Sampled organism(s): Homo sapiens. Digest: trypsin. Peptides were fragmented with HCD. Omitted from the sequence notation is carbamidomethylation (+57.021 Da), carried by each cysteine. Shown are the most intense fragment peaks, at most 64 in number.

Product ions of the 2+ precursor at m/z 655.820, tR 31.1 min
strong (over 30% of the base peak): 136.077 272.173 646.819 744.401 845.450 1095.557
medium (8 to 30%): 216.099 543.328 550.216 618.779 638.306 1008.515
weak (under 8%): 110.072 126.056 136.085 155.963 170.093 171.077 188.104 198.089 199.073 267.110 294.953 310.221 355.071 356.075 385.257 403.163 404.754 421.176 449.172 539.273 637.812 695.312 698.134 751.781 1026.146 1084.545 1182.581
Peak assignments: 272.173 -> y2 +PR, 385.257 -> y3 +L, 543.328 -> y5 +GT, 744.401 -> y7 +SN, 845.450 -> y8 +T, 1008.515 -> y9 +Y, 1095.557 -> y10 +S, 1182.581 -> y11 +S, 216.099 -> b2 +QS, 539.273 -> y10-H2O 2+, 198.089 -> b2-H2O, 199.073 -> b2-NH3, 449.172 -> b4-NH3, 550.216 -> b5-NH3, 188.104 -> a2, 646.819 -> precursor-H2O 2+, 136.077 -> Y immonium
Proposed sequence: QSSYTSNGTLPR, probability 99%
Formula: C54H87N17O21
Bond coverage: 8 of 11
Measured neutral mass: 1309.625 Da